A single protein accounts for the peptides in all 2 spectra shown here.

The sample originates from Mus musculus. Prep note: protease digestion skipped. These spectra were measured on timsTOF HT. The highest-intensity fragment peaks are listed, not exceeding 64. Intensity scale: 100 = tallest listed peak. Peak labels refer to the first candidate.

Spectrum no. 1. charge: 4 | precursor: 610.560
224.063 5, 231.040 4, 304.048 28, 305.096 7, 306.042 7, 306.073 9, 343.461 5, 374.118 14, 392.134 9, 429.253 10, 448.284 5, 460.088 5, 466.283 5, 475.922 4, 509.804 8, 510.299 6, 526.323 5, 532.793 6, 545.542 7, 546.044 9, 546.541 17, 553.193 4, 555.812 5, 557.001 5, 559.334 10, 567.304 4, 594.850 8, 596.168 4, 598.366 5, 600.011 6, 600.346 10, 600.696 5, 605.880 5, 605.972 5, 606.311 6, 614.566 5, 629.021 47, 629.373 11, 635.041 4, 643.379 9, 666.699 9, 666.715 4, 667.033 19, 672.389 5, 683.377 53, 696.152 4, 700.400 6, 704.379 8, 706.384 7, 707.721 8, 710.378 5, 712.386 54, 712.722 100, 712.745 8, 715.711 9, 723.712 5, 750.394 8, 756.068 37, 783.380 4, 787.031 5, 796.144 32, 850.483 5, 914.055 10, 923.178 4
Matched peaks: [(466.283, "y8++"), (509.804, "y9++ +S"), (559.334, "y10++ +V"), (594.850, "y11++ +A"), (643.379, "y12++ +P"), (429.253, "y12+++"), (700.400, "y14++ +GG"), (557.001, "y16+++ +RL"), (600.011, "y17+++ +E"), (629.021, "y18+++ +S"), (683.377, "y19+++ +Y"), (712.386, "y20+++ +S"), (756.068, "y21+++ +M"), (567.304, "y21++++"), (305.096, "b2 +(+42.01)-MM"), (392.134, "b3 +S"), (374.118, "b3-H2O"), (606.311, "precursor-NH3++++"), (600.346, "y17+++ 13C"), (712.722, "y20+++ 13C")]
Suggested sequence: (+42.01)-MMSYSERLGGPAVSPLPVRGRH
Confidence: 0.90

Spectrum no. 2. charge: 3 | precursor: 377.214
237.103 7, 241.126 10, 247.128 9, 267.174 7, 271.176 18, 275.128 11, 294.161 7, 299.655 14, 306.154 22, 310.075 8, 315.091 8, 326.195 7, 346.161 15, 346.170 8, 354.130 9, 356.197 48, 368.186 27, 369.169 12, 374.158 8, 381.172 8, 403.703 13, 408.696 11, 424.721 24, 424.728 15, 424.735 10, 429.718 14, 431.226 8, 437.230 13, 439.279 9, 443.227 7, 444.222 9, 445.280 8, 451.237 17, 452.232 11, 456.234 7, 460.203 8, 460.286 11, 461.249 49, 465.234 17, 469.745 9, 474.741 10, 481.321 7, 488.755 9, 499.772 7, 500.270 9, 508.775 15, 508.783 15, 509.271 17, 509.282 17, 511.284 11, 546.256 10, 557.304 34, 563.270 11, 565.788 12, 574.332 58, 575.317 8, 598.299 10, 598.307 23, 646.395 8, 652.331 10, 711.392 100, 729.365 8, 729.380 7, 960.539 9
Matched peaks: [(460.286, "y4"), (574.332, "y5 +N"), (711.392, "y6 +H"), (356.197, "y6++"), (424.728, "y7++ +H"), (508.775, "y9++ +PA"), (499.772, "b9++"), (271.176, "y2-NH3"), (557.304, "y5-NH3"), (451.237, "y8-H2O++"), (652.331, "b6-H2O"), (346.161, "internal AHH"), (460.203, "internal AHHN"), (500.270, "b9++ 13C")]
Suggested sequence: LPAHHNATRL
Confidence: 0.99

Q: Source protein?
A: Sodium-dependent phosphate transport protein 2A (Slc34a1, Q60825).

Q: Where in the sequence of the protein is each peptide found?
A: MMSYSERLGGPAVSPLPVRGRH (1-22), LPAHHNATRL (628-637).

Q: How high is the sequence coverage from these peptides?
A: Sequence coverage is 5% (32 of 637 residues).